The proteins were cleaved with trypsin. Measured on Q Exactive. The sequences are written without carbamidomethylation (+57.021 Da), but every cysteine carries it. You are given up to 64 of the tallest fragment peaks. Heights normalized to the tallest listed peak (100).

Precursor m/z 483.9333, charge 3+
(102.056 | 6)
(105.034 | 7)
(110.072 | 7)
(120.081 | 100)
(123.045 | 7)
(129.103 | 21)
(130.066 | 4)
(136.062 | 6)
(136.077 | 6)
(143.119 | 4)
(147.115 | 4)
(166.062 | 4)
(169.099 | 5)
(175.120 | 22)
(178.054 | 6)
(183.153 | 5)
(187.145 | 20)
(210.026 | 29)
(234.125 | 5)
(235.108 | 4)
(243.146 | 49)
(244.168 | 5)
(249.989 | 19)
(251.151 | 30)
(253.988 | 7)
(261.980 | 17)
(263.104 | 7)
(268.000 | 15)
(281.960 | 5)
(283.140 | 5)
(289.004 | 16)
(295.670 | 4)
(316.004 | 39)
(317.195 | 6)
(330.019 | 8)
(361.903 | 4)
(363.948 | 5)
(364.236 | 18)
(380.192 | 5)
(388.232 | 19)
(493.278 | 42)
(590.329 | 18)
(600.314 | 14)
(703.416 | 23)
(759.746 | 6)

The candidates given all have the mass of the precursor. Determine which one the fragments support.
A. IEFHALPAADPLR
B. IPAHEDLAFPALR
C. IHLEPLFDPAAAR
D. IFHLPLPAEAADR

Which one? C, IHLEPLFDPAAAR.

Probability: 99%
Peak identities: 175.120 y1, 317.195 y3, 388.232 y4, 243.146 y5²⁺, 600.314 y6, 251.151 b2, 364.236 b3, 493.278 b4, 590.329 b5, 295.670 b5²⁺, 703.416 b6, 169.099 internal-PA, 235.108 internal-FD-CO, 263.104 internal-FD, 380.192 internal-HLE, 102.056 immonium E, 110.072 immonium H, 120.081 immonium F